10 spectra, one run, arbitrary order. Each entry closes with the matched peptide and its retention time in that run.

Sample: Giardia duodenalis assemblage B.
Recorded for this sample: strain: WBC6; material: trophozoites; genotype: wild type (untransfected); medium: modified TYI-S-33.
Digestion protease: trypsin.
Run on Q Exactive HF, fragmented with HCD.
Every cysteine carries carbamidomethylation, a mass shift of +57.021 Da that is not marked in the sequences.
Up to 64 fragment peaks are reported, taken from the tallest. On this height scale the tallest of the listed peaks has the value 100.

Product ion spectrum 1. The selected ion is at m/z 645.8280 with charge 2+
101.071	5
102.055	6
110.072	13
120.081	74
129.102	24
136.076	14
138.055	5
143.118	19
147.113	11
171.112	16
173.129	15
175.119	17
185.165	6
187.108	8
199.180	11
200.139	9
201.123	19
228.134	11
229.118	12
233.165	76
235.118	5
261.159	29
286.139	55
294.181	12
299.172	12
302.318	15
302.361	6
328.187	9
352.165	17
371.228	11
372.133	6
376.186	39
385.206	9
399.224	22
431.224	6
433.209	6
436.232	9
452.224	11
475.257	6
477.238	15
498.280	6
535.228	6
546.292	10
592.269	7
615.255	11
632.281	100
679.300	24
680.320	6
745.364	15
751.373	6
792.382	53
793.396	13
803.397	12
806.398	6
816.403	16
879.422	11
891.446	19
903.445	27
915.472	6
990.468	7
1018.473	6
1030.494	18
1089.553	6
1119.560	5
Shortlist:
1. FIDVAIPCNNK | firm
Peaks accounted for:
- 632.28: y5
- 233.17: a2
- 120.08: Imm-F
- 286.14: int. DVA
- 376.19: b3
- 261.16: b2
- 129.10: y1-H2O
- 399.22: int. IDVA
- 1030.49: b9
- 816.40: y7
- 745.36: y6
- 147.11: y1
- 615.26: y5-NH3
- 546.29: b5
- 328.19: int. IDV
- 915.47: y8
- 372.13: int. PCN
- 475.26: b4
- 535.23: y4
RT (min): 35.6

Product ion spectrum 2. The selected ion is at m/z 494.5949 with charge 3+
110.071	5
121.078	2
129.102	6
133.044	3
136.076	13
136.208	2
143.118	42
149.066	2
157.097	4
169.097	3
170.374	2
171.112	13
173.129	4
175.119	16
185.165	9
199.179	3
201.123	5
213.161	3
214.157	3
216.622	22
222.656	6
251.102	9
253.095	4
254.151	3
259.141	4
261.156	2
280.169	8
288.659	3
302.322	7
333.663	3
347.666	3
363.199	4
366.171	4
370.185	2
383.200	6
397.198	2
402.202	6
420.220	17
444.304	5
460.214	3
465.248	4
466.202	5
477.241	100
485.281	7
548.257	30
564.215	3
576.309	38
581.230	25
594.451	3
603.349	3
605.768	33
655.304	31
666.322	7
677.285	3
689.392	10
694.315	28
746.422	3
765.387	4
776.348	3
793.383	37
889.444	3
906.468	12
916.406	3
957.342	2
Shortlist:
1. NDVHDIVLVGGSTR | firm
Peaks accounted for:
- 477.24: y5
- 576.31: y6
- 793.38: b7
- 694.32: b6
- 581.23: b5
- 420.22: y4
- 175.12: y1
- 906.47: b8
- 689.39: y7
- 185.17: int. IV-CO
- 666.32: a6
- 129.10: int. VG-CO
- 110.07: Imm-H
- 466.20: b4
- 253.10: int. HD
- 157.10: int. VG
- 259.14: y2-NH3
- 465.25: int. VHDI
- 765.39: a7
- 363.20: y3
- 677.29: b6-NH3
- 460.21: y5-NH3
- 288.66: y6++
- 213.16: int. IV
- 889.44: b8-NH3
- 397.20: b7++
RT (min): 29.1

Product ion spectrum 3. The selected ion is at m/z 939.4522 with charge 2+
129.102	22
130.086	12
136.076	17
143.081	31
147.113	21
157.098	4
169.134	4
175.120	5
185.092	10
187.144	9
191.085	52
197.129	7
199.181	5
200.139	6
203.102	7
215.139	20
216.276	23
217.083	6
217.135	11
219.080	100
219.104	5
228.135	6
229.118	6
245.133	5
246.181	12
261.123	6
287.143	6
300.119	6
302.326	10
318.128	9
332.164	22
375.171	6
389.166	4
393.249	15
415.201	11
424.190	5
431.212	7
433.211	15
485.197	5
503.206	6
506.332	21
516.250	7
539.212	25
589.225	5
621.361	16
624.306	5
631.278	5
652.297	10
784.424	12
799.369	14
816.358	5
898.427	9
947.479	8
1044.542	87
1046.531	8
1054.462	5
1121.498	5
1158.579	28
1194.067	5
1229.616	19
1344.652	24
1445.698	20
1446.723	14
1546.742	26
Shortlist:
1. SMITTDANPYYDLFVK | firm
Peaks accounted for:
- 219.08: b2
- 1044.54: y8
- 191.09: a2
- 1158.58: y9
- 1546.74: y13
- 539.21: int. PYYD
- 1344.65: y11
- 332.16: b3
- 129.10: y1-H2O
- 506.33: y4
- 147.11: y1
- 215.14: int. IT
- 1445.70: y12
- 1229.62: y10
- 136.08: Imm-Y
- 621.36: y5
- 393.25: y3
- 433.21: b4
- 799.37: int. PYYDLF
- 130.09: y1-NH3
- 784.42: y6
- 246.18: y2
- 415.20: b4-H2O
- 217.14: int. MI-CO
- 652.30: int. PYYDL
- 185.09: int. TT-H2O
- 187.14: int. IT-CO
- 318.13: int. TTD
- 947.48: y7
- 516.25: b5-H2O
- 203.10: int. TT
- 431.21: int. ITTD
- 197.13: int. IT-H2O
- 300.12: int. TTD-H2O
- 217.08: int. TD
- 261.12: int. PY
- 229.12: int. DL
- 631.28: b6-H2O
- 816.36: b8-H2O
- 245.13: int. MI
- 389.17: int. TTDA
RT (min): 50.5

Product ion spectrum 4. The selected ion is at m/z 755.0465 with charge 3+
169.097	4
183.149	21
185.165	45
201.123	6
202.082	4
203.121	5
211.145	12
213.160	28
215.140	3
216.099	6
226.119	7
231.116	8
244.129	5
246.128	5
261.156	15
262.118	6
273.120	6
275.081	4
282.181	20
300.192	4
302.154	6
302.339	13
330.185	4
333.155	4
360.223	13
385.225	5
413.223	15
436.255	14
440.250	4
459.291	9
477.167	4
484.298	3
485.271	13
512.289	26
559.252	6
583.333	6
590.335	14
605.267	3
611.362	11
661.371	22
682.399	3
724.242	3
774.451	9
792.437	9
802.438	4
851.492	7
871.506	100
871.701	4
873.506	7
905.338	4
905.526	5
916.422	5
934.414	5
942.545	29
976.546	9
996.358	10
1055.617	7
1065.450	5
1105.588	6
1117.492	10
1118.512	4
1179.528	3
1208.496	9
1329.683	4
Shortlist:
1. VISNASCTTNCLAPLAMVVNK | firm
Peaks accounted for:
- 871.51: y8
- 185.17: a2
- 942.55: y9
- 213.16: b2
- 512.29: int. PLAMV
- 661.37: y6
- 183.15: int. PL-CO
- 282.18: b3-H2O
- 413.22: int. PLAM
- 261.16: y2
- 590.34: y5
- 436.26: y8++
- 485.27: b5
- 360.22: y3
- 211.15: int. PL
- 611.36: int. PLAMVV
- 459.29: y4
- 774.45: y7
- 1208.50: b11
- 231.12: int. MV
- 1055.62: y10
- 201.12: int. IS
- 273.12: int. SNA
- 216.10: int. TN
- 302.15: int. AMV
- 203.12: int. MV-CO
- 244.13: y2-NH3
- 934.41: b9
- 916.42: b9-H2O
- 202.08: int. SN
- 300.19: b3
- 330.19: int. MVV
- 169.10: int. AP
- 275.08: int. NC
- 1329.68: y12
RT (min): 46.5

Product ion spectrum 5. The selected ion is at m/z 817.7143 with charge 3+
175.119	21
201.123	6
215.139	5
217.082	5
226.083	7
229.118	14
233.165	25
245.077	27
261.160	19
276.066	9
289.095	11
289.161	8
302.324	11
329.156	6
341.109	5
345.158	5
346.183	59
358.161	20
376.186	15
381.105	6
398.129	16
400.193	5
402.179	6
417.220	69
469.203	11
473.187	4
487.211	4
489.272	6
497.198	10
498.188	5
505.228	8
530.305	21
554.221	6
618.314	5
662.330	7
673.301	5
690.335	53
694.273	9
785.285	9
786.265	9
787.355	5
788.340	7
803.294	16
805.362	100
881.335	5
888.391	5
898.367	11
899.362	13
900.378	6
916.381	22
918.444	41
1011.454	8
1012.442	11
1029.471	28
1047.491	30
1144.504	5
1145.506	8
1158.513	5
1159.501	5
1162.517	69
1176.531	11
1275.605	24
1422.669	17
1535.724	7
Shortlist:
1. ENDGVGCAILFIDEIDCIAGNR | firm
Peaks accounted for:
- 805.36: y7
- 417.22: y4
- 1162.52: y10
- 346.18: y3
- 690.34: y6
- 918.44: y8
- 1047.49: y9
- 1029.47: b10
- 245.08: int. DE
- 233.17: int. LF-CO
- 1275.61: y11
- 916.38: b9
- 530.31: y5
- 175.12: y1
- 358.16: int. IDE
- 261.16: int. LF
- 1422.67: y12
- 803.29: b8
- 398.13: b4-H2O
- 376.19: int. FID
- 229.12: int. ID
- 899.36: b9-NH3
- 289.10: int. GCA
- 1012.44: b10-NH3
- 1176.53: b11
- 898.37: b9-H2O
- 497.20: b5-H2O
- 786.27: b8-NH3
- 785.29: b8-H2O
- 276.07: int. DC
- 505.23: int. FIDE
- 1011.45: b10-H2O
- 289.16: y2
- 788.34: y7-NH3
- 226.08: b2-H2O
- 554.22: b6-H2O
- 329.16: y3-NH3
- 489.27: int. LFID
- 402.18: int. GCAI
- 201.12: int. ID-CO
- 673.30: y6-NH3
- 341.11: b3-H2O
- 888.39: a9
- 1158.51: b11-H2O
- 217.08: int. DE-CO
- 400.19: y4-NH3
- 498.19: b5-NH3
- 1144.50: y10-H2O
- 787.36: y7-H2O
- 1159.50: b11-NH3
- 345.16: int. CAI
- 473.19: int. DEID
RT (min): 66.1

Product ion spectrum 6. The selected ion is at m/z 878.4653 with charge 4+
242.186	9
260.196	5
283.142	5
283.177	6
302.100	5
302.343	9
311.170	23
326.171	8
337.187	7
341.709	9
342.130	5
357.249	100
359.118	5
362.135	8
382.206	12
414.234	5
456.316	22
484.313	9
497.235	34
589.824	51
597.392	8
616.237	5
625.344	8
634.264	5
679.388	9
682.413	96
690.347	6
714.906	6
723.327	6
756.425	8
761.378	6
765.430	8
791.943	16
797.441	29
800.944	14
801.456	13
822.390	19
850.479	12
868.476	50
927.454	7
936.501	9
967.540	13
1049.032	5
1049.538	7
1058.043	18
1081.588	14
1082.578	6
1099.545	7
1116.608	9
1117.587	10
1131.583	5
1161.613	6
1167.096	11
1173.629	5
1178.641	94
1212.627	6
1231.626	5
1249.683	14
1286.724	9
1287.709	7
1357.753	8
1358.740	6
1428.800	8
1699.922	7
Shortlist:
1. LKEILKDEFGLAATAVGDEGGFAPNVADPEVPLK | firm
Peaks accounted for:
- 357.25: y3
- 682.41: y6
- 1178.64: y11
- 589.82: y11++
- 868.48: y8
- 497.24: int. PNVAD
- 797.44: y7
- 311.17: int. PNV
- 456.32: y4
- 1058.04: b21++
- 791.94: b15-H2O++
- 1081.59: y10
- 800.94: b15++
- 1249.68: y12
- 967.54: y9
- 382.21: int. APNV
- 850.48: b16++
- 1167.10: b23++
- 484.31: b4
- 341.71: y6++
- 1286.72: b11
- 936.50: b18++
- 1116.61: b9
- 242.19: b2
- 679.39: b12++
- 756.43: b14-H2O++
- 597.39: b5
- 326.17: int. PEV
- 765.43: b14++
- 625.34: y12++
- 1357.75: b12
- 1428.80: b13
- 1049.54: b21-NH3++
- 1161.61: y11-NH3
- 714.91: b13++
- 302.10: int. GDE
- 1131.58: b22++
- 342.13: int. DPE
- 1173.63: b10
- 260.20: y2
- 359.12: int. GDEG
- 1049.03: b21-H2O++
RT (min): 51.7

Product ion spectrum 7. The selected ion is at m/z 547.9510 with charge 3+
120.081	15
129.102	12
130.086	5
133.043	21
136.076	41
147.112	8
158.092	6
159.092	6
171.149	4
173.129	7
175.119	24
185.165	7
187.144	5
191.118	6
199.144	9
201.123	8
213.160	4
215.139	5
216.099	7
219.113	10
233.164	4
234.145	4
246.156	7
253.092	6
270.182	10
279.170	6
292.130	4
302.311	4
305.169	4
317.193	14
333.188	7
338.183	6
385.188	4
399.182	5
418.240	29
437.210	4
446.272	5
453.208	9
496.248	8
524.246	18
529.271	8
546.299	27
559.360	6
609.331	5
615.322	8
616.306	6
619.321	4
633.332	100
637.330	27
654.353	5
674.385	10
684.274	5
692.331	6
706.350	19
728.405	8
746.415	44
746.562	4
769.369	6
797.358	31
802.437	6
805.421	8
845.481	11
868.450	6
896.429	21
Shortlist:
1. SLHDALCVLSQTAAR | firm
Peaks accounted for:
- 633.33: y6
- 746.42: y7
- 797.36: b7
- 418.24: y4
- 546.30: y5
- 637.33: b6
- 175.12: y1
- 896.43: b8
- 133.04: Imm-C(cam)
- 524.25: b5
- 317.19: y3
- 845.48: y8
- 453.21: b4
- 496.25: a5
- 728.41: y7-H2O
- 615.32: y6-H2O
- 201.12: b2
- 529.27: y5-NH3
- 246.16: y2
- 216.10: int. SQ
- 173.13: a2
- 185.17: int. VL-CO
- 253.09: int. HD
- 338.18: b3
- 616.31: y6-NH3
- 158.09: y1-NH3
- 769.37: a7
- 609.33: a6
- 399.18: b7++
- 619.32: b6-H2O
- 213.16: int. VL
RT (min): 40.5

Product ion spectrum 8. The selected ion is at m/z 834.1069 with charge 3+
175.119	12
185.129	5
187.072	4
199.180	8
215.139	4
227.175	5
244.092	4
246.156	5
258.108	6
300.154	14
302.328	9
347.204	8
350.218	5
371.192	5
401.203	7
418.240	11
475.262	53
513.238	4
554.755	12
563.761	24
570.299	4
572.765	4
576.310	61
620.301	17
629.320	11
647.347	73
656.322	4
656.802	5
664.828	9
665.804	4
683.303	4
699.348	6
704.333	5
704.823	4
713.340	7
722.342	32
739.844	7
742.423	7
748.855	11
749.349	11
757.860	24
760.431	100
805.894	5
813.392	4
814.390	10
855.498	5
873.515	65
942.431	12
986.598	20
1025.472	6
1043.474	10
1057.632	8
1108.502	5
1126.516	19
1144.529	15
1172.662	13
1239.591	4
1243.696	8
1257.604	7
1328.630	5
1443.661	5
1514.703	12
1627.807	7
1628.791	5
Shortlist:
1. IVHGYENETTLADALIIATGATAR | firm
Peaks accounted for:
- 760.43: y8
- 647.35: y7
- 873.52: y9
- 576.31: y6
- 475.26: y5
- 722.34: b13++
- 757.86: b14++
- 563.76: b10-H2O++
- 986.60: y10
- 1126.52: b10-H2O
- 620.30: b11-H2O++
- 1144.53: b10
- 300.15: int. LAD
- 1172.66: y12
- 1514.70: b14
- 942.43: b8
- 175.12: y1
- 749.35: b14-NH3++
- 748.86: b14-H2O++
- 418.24: y4
- 1043.47: b9
- 664.83: b12++
- 1057.63: y11
- 347.20: y3
- 1243.70: y13
- 199.18: int. LI-CO
- 742.42: y8-H2O
- 1627.81: b15
- 1257.60: b11
- 401.20: int. TLAD
- 713.34: b13-H2O++
- 699.35: b6
- 258.11: int. ADA
- 1025.47: b9-H2O
- 185.13: int. LA
- 1443.66: b13
- 246.16: y2
- 371.19: int. LADA
- 805.89: b15-NH3++
- 227.18: int. LI
- 855.50: y9-H2O
- 350.22: b3
- 244.09: int. EN
- 1239.59: b11-H2O
- 656.32: b12-NH3++
- 572.77: b10++
- 215.14: int. TL
- 813.39: b7
- 513.24: b9-H2O++
- 570.30: b5
- 187.07: int. AD
RT (min): 53.8

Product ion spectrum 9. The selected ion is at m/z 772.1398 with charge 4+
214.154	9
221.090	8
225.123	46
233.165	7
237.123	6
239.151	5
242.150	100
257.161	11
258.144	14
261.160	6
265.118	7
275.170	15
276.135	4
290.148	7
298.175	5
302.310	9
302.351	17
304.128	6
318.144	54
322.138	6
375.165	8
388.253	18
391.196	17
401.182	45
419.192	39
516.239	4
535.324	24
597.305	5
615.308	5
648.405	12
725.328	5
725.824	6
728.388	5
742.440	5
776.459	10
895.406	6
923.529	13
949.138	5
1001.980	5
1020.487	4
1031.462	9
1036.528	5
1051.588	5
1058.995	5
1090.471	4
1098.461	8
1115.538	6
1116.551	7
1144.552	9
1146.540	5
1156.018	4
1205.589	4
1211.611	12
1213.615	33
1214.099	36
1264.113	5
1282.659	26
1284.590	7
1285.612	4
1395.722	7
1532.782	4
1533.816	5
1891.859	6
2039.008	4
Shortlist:
1. IQPGYTPVIDCHTAHIACQFQLFLQK | firm
Peaks accounted for:
- 242.15: b2
- 318.14: int. PGY
- 225.12: b2-NH3
- 419.19: int. PGYT
- 1213.62: y20++
- 1282.66: y10
- 535.32: y4
- 388.25: y3
- 275.17: y2
- 258.14: y2-NH3
- 923.53: y7
- 648.41: y5
- 1211.61: y9
- 257.16: y2-H2O
- 776.46: y6
- 214.15: a2
- 221.09: int. GY
- 265.12: int. YT
- 1395.72: y11
- 233.17: int. LF-CO
- 261.16: int. LF
- 322.14: int. GYT
- 237.12: int. YT-CO
- 304.13: int. GYT-H2O
- 1115.54: y18++
- 1059.00: y17++
- 1264.11: y21++
- 1051.59: y8
- 615.31: int. PGYTPV
- 298.18: int. TPV
- 1146.54: b20-H2O++
- 1532.78: y12
- 516.24: int. PGYTP
- 276.14: int. QF
RT (min): 51.0

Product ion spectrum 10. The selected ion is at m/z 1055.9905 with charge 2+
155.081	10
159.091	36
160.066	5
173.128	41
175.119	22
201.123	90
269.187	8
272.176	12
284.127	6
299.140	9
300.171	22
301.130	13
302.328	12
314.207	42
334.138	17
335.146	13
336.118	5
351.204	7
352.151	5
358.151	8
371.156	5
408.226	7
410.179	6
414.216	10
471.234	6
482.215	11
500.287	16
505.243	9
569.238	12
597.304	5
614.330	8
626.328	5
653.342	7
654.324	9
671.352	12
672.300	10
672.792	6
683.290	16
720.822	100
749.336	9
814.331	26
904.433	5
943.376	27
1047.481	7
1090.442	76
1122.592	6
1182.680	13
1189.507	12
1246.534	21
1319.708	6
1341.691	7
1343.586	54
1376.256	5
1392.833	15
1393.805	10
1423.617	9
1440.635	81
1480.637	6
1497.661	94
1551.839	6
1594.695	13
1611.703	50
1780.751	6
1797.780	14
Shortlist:
1. TVIWNGPPGVFEMNSFCR | firm
Peaks accounted for:
- 720.82: y12++
- 1497.66: y13
- 201.12: b2
- 1440.64: y12
- 1090.44: y8
- 1343.59: y11
- 1611.70: y14
- 314.21: b3
- 173.13: a2
- 159.09: Imm-W
- 943.38: y7
- 814.33: y6
- 175.12: y1
- 300.17: int. IW
- 1246.53: y10
- 683.29: y5
- 500.29: b4
- 1797.78: y15
- 301.13: int. WN
- 1594.70: y14-NH3
- 335.15: y2
- 1189.51: y9
- 272.18: int. IW-CO
- 671.35: b6
- 482.22: y3
- 672.30: y11++
- 155.08: int. GP
- 414.22: int. IWN
- 654.32: b6-NH3
- 1423.62: y12-NH3
- 749.34: y13++
- 614.33: b5
- 358.15: int. WNG
- 351.20: int. PPGV
- 1047.48: parent-NH3++
- 653.34: b6-H2O
- 1780.75: y15-NH3
- 1480.64: y13-NH3
- 471.23: int. IWNG
- 597.30: b5-NH3
RT (min): 52.8